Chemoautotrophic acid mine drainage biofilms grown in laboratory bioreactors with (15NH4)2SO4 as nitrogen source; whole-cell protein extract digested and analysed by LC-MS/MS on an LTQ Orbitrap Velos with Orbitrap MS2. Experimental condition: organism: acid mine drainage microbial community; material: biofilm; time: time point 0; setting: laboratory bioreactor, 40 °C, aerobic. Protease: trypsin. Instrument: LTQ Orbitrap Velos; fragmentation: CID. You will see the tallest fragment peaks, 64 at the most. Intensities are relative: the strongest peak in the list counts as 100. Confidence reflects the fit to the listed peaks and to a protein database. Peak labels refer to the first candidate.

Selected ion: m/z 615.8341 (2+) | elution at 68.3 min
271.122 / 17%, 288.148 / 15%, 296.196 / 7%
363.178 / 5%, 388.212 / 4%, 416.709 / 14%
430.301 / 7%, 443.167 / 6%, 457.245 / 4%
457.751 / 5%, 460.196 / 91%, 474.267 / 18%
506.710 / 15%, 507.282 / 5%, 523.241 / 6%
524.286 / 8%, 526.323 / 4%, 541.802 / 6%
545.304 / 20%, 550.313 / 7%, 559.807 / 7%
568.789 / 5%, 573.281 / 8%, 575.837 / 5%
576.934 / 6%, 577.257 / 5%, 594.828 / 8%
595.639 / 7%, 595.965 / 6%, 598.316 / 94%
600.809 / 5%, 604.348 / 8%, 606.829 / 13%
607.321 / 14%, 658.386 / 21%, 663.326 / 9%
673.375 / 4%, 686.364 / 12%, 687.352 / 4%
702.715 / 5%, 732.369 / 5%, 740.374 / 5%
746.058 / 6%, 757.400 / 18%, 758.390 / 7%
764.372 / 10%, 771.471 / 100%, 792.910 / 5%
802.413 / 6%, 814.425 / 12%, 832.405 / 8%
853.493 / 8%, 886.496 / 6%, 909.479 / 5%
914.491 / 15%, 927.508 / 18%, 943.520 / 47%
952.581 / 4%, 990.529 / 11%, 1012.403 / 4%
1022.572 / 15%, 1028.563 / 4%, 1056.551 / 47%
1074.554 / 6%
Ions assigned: 474.267 -> y(4) | 545.304 -> y(5) | 658.386 -> y(6) | 771.471 -> y(7) | 886.496 -> y(8) | 943.520 -> y(9) | 550.313 -> y(10)^2 | 288.148 -> b(2) | 460.196 -> b(4) | 573.281 -> b(5) | 686.364 -> b(6) | 757.400 -> b(7) | 814.425 -> b(8) | 927.508 -> b(9) | 1056.551 -> b(10) | 457.245 -> y(4)-NH3 | 541.802 -> y(10)-NH3^2 | 271.122 -> b(2)-NH3 | 443.167 -> b(4)-NH3 | 740.374 -> b(7)-NH3 | 606.829 -> prec-H2O^2 | 607.321 -> prec-NH3^2
Candidate: MRGDILAGLER - 99%
Modified residues: none; Mass error: -1.1 ppm; Share of listed intensity explained: 57%; Observed mass: 1229.654 Da; Cleavage: one end was not made by the enzyme